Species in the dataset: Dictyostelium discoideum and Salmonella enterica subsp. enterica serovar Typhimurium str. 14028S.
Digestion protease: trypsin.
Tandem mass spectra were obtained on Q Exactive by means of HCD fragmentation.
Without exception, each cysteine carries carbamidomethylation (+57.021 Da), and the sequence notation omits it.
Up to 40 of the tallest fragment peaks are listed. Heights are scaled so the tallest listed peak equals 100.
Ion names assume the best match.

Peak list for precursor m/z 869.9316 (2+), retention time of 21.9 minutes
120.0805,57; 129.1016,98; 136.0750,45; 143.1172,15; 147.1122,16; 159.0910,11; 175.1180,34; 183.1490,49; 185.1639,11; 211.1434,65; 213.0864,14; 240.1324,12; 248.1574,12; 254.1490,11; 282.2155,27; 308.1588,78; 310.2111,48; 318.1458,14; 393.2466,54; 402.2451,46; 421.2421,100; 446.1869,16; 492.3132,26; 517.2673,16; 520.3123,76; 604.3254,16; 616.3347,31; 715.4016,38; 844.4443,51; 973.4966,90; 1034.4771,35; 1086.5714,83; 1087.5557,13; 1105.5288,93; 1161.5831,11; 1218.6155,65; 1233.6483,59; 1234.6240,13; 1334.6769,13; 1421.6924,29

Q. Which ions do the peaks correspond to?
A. 175.1180: y1, 402.2451: y3, 517.2673: y4, 616.3347: y5, 715.4016: y6, 844.4443: y7, 973.4966: y8, 1086.5714: y9, 1233.6483: y10, 1334.6769: y11, 1421.6924: y12, 318.1458: b3, 254.1490: b3-CH4SO, 1105.5288: b10-H2O, 143.1172: a2, 120.0805: F immonium

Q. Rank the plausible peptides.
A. LGM(+15.99)STFLEEVVDNIR
Conf.: 90%

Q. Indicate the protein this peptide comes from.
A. Counting factor 60 (cf60, Q54PR9, Dictyostelium discoideum), residues 300 to 314.

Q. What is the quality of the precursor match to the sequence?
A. The error is -6.9 ppm relative to the theoretical m/z of 869.9376.